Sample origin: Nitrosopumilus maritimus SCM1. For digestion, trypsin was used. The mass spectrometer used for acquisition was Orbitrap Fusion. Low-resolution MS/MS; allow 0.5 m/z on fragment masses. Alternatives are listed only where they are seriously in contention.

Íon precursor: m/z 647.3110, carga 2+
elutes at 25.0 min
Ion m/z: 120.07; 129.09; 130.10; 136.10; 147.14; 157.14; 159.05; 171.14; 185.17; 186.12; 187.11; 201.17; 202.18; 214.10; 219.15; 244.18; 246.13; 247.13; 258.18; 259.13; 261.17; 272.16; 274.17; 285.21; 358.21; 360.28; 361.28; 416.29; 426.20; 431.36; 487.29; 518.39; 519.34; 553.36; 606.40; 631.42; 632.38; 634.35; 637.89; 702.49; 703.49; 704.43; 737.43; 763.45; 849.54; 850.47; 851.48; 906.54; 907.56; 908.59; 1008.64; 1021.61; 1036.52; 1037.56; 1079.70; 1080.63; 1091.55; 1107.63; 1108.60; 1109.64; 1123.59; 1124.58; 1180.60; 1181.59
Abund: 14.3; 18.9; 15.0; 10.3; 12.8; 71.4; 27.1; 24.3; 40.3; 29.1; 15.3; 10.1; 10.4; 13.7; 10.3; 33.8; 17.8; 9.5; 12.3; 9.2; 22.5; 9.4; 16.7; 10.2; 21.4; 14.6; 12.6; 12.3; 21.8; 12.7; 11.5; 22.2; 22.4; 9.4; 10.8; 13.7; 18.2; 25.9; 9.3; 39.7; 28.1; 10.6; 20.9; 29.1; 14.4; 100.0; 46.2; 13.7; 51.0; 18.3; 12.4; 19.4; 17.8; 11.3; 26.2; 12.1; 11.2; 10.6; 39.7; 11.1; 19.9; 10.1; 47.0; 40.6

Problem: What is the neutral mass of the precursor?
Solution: Multiplying (m/z − 1.00728) by 2 gives a neutral mass of 1292.607 Da.

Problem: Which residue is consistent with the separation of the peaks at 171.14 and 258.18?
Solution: Difference 87.04, in line with serine (S) (residue mass 87.03).

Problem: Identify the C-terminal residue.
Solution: K, lysine.

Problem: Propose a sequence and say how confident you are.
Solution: IGSWSEFENPK [99%]

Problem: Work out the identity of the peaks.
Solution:
imm F	120.07
y1-H2O	129.09
y1	147.14
imm W	159.05
b2	171.14
y2	244.18
b3	258.18
y3	358.21
a4	416.29
y4	487.29
a6	632.38
y5	634.35
y6	763.45
y7	850.47
y7 isotope	851.48
y8	1036.52
y8 isotope	1037.56
y9	1123.59
y9 isotope	1124.58
y10	1180.60
y10 isotope	1181.59

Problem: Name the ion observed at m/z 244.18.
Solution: m/z 244.18: y2, the last 2 residues (PK), charge 1+.